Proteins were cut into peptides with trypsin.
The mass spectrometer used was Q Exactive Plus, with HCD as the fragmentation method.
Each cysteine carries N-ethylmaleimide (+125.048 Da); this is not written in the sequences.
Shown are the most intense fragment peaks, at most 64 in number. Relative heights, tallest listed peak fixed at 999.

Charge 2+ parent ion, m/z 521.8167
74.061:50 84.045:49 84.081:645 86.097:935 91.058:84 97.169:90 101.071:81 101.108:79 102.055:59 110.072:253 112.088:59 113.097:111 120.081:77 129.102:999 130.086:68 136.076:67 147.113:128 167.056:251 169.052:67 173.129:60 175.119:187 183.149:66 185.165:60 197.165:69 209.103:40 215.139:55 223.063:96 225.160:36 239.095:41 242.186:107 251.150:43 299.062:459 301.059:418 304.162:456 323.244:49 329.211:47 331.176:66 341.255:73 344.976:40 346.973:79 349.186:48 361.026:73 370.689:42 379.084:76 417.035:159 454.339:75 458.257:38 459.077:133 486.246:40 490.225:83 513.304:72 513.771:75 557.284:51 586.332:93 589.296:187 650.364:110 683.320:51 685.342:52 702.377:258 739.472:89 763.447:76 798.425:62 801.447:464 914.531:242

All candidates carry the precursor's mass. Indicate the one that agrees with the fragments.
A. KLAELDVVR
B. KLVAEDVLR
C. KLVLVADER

C, which is KLVLVADER. b and y ion matches: 4 for A, 6 for B and 11 for C.

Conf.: 99%
Interpreted peaks: {"immonium L/I": 86.097, "immonium K-NH3": 84.081, "y7": 801.447, "y2": 304.162, "y6": 702.377, "y8": 914.531, "y1": 175.119, "y5": 589.296, "b2": 242.186, "b7": 739.472, "y4": 490.225, "a1": 101.108, "b4": 454.339, "b3": 341.255, "precursor-NH3²⁺": 513.304, "immonium R-NH3": 112.088, "immonium E": 102.055, "b3-H2O": 323.244, "immonium E-H2O": 84.045, "b2-NH3": 225.160}